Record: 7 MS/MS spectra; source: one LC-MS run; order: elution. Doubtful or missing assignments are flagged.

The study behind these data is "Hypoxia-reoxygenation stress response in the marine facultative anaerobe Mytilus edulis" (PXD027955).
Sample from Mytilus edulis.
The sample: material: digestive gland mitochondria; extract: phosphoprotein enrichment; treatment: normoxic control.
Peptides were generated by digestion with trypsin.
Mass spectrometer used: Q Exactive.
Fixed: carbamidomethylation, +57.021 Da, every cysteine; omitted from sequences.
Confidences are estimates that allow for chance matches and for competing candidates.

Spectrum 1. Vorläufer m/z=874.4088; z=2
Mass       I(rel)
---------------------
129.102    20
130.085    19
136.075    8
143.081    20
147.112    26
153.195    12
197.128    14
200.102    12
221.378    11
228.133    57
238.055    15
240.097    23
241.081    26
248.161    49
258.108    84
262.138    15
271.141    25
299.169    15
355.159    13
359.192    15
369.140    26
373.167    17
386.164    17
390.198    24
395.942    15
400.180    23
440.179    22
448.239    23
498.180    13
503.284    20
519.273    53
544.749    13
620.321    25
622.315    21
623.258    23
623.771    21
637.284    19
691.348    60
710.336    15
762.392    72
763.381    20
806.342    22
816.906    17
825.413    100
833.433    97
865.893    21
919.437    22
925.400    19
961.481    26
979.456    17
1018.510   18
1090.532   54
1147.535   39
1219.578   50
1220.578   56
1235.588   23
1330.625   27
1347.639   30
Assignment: none found

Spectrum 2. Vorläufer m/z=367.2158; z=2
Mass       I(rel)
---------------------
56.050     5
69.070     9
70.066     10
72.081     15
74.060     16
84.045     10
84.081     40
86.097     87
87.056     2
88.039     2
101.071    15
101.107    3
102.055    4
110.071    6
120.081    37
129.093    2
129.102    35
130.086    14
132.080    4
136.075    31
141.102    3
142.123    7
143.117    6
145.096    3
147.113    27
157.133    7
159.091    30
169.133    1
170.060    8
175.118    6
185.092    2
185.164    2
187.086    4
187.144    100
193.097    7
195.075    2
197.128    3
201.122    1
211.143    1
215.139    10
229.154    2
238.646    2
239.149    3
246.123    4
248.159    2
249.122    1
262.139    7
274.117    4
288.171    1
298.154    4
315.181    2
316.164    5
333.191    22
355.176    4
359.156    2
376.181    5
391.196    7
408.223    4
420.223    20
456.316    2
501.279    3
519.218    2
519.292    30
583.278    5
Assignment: not identified

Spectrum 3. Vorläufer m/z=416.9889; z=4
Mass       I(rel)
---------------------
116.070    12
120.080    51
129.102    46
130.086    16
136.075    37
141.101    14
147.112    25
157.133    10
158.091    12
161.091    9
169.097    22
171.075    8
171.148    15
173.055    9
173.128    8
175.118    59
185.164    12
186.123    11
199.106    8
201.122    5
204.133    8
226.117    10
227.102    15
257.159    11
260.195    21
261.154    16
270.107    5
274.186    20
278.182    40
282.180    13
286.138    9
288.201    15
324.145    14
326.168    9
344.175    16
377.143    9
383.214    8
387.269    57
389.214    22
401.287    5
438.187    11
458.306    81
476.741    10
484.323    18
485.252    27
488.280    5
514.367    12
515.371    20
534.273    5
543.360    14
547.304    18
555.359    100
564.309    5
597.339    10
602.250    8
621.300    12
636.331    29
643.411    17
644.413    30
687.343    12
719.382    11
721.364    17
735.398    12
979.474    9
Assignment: LGDENKKPEVPALVR 0.90
Fragment matches: 175.118: y1, 274.186: y2, 387.269: y3, 458.306: y4, 555.359: y5, 278.182: y5²⁺, 286.138: b3, 158.091: y1-NH3, 257.159: y2-NH3, 282.180: internal PAL, 326.168: internal PEV

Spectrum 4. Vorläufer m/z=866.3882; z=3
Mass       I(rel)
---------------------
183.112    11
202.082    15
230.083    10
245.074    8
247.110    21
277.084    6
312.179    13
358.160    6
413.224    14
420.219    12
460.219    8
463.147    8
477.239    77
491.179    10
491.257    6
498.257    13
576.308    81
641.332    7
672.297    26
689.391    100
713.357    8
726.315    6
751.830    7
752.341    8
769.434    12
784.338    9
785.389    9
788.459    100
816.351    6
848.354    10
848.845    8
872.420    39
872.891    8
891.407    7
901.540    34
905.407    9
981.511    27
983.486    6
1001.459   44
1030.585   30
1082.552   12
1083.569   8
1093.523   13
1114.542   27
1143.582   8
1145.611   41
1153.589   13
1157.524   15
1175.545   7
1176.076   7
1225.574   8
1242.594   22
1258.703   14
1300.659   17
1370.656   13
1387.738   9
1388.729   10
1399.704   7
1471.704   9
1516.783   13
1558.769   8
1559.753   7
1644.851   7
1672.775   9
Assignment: no confident match
A peptide near this m/z would explain some peaks: VM(ox)EDADM(ox)KKEEIDEIVLVGGSTR/3 at m/z 866.09, with 247.110: b2, 420.219: y4, 477.239: y5, 491.179: b4, 576.308: y6, 689.391: y7, 788.459: y8, 901.540: y9, 1030.585: y10, 1145.611: y11, 1258.703: y12, 1387.738: y13, 1516.783: y14

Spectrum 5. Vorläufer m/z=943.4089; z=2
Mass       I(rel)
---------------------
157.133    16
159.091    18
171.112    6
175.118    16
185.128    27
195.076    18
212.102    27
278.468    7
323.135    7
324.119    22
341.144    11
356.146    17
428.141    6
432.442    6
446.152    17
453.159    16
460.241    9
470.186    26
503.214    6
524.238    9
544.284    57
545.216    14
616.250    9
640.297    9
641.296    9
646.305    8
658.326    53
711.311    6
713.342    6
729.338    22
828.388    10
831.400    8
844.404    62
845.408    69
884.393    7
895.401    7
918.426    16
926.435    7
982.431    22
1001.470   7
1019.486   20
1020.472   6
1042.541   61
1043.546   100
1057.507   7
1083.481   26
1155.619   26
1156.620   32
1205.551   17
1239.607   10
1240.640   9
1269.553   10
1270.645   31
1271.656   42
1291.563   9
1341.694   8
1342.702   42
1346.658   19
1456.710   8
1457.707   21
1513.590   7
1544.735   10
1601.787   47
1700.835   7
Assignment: no confident match
A peptide near this m/z would explain some peaks: IAVGSDADIVVWNPNASR/2 at m/z 942.48, with 175.118: y1, 185.128: b2, 544.284: y5, 658.326: y6, 729.338: b8, 844.404: y7, 1042.541: y9, 1155.619: y10, 1341.694: y12, 1456.710: y13

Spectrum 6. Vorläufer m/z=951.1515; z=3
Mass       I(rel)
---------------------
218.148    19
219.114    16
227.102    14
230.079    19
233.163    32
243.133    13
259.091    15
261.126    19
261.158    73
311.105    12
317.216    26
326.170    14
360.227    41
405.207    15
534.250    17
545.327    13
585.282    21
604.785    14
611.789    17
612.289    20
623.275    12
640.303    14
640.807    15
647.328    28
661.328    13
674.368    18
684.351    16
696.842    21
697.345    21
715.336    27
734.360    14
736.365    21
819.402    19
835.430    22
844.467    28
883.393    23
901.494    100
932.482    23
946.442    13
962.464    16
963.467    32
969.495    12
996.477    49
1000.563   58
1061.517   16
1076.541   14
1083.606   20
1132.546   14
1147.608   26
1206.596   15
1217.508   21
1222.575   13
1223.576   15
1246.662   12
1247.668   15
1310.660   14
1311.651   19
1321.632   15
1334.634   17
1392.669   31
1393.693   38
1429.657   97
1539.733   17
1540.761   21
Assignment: unidentified

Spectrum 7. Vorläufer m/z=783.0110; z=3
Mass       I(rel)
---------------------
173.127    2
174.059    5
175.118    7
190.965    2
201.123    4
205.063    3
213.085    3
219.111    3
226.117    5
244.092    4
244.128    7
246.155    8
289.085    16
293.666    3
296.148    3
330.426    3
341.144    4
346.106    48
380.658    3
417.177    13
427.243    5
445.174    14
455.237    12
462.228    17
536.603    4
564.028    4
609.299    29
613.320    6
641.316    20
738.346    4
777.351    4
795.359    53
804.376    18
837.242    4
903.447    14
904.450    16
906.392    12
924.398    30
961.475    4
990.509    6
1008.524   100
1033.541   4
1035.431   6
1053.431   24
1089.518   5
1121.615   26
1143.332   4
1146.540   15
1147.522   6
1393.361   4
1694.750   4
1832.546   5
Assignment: no reliable match
A peptide near this m/z would explain some peaks: AFVHWYVGEGM(ox)EEGEFSEAR/3 at m/z 782.68, with 175.118: y1, 219.111: b2, 246.155: y2, 455.237: b4, 462.228: y4, 609.299: y5, 641.316: b5, 738.346: y6, 795.359: y7, 903.447: b7, 1089.518: b9, 1146.540: b10